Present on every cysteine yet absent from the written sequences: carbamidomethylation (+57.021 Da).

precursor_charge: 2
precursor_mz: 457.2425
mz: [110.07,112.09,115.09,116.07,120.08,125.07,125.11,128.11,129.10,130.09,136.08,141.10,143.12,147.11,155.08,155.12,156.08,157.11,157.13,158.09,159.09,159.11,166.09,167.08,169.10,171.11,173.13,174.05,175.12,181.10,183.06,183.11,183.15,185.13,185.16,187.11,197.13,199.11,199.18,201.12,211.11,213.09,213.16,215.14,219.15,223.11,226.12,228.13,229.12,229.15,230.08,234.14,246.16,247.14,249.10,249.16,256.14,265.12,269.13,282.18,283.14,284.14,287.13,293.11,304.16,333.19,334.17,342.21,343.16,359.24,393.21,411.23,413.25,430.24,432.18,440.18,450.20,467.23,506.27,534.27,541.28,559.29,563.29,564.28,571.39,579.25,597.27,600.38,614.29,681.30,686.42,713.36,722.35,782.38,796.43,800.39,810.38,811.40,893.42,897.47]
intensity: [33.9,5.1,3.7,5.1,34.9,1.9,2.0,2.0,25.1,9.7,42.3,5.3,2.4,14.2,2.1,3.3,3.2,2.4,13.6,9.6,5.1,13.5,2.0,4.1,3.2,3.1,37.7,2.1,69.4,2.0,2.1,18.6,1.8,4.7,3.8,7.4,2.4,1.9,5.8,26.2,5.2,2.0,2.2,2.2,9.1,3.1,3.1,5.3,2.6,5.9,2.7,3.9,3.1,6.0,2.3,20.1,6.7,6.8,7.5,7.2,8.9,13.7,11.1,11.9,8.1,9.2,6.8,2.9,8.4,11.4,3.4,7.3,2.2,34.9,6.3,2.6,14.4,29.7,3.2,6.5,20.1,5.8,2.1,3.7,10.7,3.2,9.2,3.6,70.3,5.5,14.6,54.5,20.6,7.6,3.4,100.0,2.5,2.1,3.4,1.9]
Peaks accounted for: {"immonium R-NH3": 112.09, "immonium F": 120.08, "immonium Y": 136.08, "y1-H2O": 157.11, "y1-NH3": 158.09, "int SV-CO": 159.11, "int SV-H2O": 169.10, "a2": 173.13, "y1": 175.12, "b2-H2O": 183.11, "int SV": 187.11, "b2": 201.12, "int VF-CO": 219.15, "int VF": 247.14, "int YE-CO": 265.12, "b3-H2O": 282.18, "y2-NH3": 287.13, "int YE": 293.11, "y2": 304.16, "int SVF": 334.17, "y3-NH3": 450.20, "y3": 467.23, "y4-NH3": 597.27, "y4": 614.29, "y5": 713.36, "y6-H2O": 782.38, "y6": 800.39}
Rank 1: ISVFYER, probability 0.65; else LSVFYER, probability 0.30
Mass alone cannot separate the I and L versions.
Measured neutral mass: 912.470 Da

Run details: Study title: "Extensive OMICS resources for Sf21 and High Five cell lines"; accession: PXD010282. The study covers Spodoptera frugiperda and Trichoplusia ni. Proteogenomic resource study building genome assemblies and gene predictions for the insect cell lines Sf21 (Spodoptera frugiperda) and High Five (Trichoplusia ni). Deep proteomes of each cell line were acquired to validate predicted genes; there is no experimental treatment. Recorded for this sample: strain: Sf21; material: cells; extract: tryptic peptides, high pH reversed-phase prefractionated; method: MaxQuant Andromeda peak list, HCD FTMS. Protease: trypsin. Fragment m/z values are singly charged equivalents where a charge could be assigned, and as recorded otherwise.